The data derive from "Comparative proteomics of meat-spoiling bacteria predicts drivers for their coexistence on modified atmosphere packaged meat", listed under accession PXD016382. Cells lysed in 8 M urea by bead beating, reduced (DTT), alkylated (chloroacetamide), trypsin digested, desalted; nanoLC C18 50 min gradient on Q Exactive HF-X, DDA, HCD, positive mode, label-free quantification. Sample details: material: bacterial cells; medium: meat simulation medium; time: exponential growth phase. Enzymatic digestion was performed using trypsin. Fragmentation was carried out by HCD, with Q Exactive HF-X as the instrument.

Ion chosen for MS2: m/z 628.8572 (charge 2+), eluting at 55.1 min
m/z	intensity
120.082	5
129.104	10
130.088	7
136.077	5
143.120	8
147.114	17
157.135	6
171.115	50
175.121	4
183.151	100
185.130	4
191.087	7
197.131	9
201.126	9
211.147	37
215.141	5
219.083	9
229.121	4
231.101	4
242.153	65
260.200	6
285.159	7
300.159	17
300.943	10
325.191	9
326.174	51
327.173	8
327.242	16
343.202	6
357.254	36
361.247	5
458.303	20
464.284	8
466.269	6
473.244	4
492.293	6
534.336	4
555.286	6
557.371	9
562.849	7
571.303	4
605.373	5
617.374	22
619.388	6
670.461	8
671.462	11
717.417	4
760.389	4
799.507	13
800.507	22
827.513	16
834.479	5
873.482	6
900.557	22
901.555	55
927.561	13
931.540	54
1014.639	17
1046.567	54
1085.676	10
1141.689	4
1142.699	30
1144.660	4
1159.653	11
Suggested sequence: PIDPTQLMTLK (99%)
Modifications: none
Error: +12.1 ppm
Matched intensity: 39%
Cleavages seen: 9 of 10
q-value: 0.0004
Measured neutral mass: 1255.700 Da
Assignments: y1-H2O+ = 129.10 | y1-NH3+ = 130.09 | y1+ = 147.11 | a2+ = 183.15 | b2+ = 211.15 | y2+ = 260.20 | internal TQL-H2O = 325.19 | b3+ = 326.17 | internal TQL = 343.20 | y3+ = 361.25 | y8++ = 466.27 | y4+ = 492.29 | y5+ = 605.37 | y7+ = 834.48 | y8+ = 931.54 | y9+ = 1046.57 | y10+ = 1159.65